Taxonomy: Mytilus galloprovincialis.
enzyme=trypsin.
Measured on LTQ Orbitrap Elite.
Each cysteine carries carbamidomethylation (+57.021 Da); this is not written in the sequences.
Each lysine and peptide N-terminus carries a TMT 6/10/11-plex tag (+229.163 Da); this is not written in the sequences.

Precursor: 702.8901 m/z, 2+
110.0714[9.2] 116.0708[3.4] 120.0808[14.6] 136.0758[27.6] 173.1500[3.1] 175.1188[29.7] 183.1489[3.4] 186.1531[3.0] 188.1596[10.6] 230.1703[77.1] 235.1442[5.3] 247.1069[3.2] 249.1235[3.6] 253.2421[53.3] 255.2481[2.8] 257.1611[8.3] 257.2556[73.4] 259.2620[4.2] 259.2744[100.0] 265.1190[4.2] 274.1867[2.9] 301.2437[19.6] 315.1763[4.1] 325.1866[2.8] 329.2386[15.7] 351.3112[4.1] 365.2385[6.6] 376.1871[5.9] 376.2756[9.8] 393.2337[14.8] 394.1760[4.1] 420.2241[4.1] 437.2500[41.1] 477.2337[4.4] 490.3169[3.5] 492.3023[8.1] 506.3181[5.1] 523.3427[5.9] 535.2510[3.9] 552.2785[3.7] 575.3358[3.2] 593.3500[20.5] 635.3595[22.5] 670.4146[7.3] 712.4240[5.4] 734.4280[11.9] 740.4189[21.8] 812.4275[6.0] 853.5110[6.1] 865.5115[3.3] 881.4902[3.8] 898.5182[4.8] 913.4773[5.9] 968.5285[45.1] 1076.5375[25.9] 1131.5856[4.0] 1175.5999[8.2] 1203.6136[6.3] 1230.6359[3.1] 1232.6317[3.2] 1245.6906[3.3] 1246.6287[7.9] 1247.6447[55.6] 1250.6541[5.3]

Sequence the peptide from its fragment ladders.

The precursor has m/z 702.8901 and charge 2+, which gives a neutral mass of 1403.766 Da.

The y series is read from the C-terminus and starts from water plus a proton (19.018):
y1 175.1188: +156.1010 = R
y2 274.1867: +99.0679 = V
y3 437.2500: +163.0633 = Y
y4 552.2785: +115.0285 = D
y6 812.4275: +260.1490 = perhaps F + L/I (order unknown)
y7 913.4773: +101.0498 = T
y8 1076.5375: +163.0602 = Y
Beyond the last y ion, up to the whole peptide (MH+): 328.24 = V with the terminal +229.16

b ions in order from the N-terminus, measured from a proton (1.007):
b1 329.2386: +328.2313 = V with the terminal +229.16
b2 492.3023: +163.0637 = Y
b3 593.3500: +101.0477 = T
b4 740.4189: +147.0689 = F
b6 968.5285: +228.1096 = perhaps D + L/I, or E + V, or M + P (order unknown)
b7 1131.5856: +163.0571 = Y
Between the last b ion and the whole peptide (MH+ - H2O): 255.18 = perhaps R + V (order unknown)

b 740.4189 plus y 552.2785 differs from the neutral mass plus two protons by 113.08 = L/I

The matched sequence, VYTFLDYVR, has a theoretical mass of 1403.765 Da. Caveat: nothing in these steps tells L from I.

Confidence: 99%
Ion assignments: immonium F (120.0808), immonium Y (136.0758), y1 (175.1188), tag ion (230.1703), y2-NH3 (257.1611), y2 (274.1867), a1 (301.2437), b1 (329.2386), internal FLD (376.1871), y3-NH3 (420.2241), y3 (437.2500), internal TFLD (477.2337), b2 (492.3023), y4-NH3 (535.2510), y4 (552.2785), b3-H2O (575.3358), b3 (593.3500), a4 (712.4240), b4 (740.4189), y6 (812.4275), y7 (913.4773), b6 (968.5285), y8 (1076.5375), b7 (1131.5856)